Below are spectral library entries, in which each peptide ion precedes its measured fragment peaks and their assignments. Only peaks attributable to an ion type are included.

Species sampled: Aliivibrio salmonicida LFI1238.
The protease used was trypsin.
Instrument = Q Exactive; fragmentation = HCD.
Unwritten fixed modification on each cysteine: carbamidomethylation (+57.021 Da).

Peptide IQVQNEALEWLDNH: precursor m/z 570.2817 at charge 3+
156.077(74) y1+;
159.092(100) Imm-W;
225.123(58) b2-NH3+;
242.150(69) b2+;
252.109(20) y2-H2O+;
253.093(25) y2-NH3+;
270.120(61) y2+;
315.130(17) int NEA;
334.145(17) y5-NH3++;
341.218(26) b3+;
343.161(16) int LDN;
368.119(19) y3-NH3+;
385.147(58) y3+;
469.277(15) b4+;
498.230(56) y4+;
583.315(15) b5+;
684.309(40) y5+;
712.362(26) b6+;
783.397(15) b7+;
813.349(20) y6+
How sure: confident

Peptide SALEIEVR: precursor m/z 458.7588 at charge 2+
72.081(20) Imm-V;
84.045(3) Imm-E-H2O;
86.097(100) Imm-L/I;
102.055(4) Imm-E;
131.082(41) a2+;
157.134(5) int AL-CO;
158.092(2) y1-NH3+;
159.076(26) b2+;
175.119(12) y1+;
185.128(3) int AL;
215.139(15) int LE-CO;
225.123(1) int LE-H2O;
243.134(13) int LE;
254.150(1) b3-H2O+;
257.161(1) y2-NH3+;
272.160(6) b3+;
274.187(15) y2+;
403.229(7) y3+;
516.314(19) y4+;
627.345(2) y5-H2O+;
645.356(13) y5+;
758.440(5) y6+
How sure: confident

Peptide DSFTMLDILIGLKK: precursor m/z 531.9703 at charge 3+
120.081(100) Imm-F;
129.102(37) y1-H2O+;
130.086(6) y1-NH3+;
147.113(10) y1+;
175.071(42) a2+;
185.056(5) b2-H2O+;
201.123(9) int LD-CO;
203.066(17) b2+;
205.101(27) int TM-CO;
217.137(15) int ML-CO;
221.129(12) int FT-CO;
229.118(8) int LD;
231.113(9) int FT-H2O;
233.096(18) int TM;
245.130(6) int ML;
249.123(10) int FT;
275.208(12) y2+;
284.197(6) int LIG;
332.124(10) b3-H2O+;
342.202(8) int LDI;
360.158(8) int MLD;
445.313(31) y4+;
455.287(5) int LDIL;
506.843(5) y9++;
558.398(22) y5+;
572.361(5) y10++;
622.885(6) y11++;
671.482(18) y6+;
784.565(13) y7+;
899.593(27) y8+;
1012.677(19) y9+;
1143.719(5) y10+
How sure: confident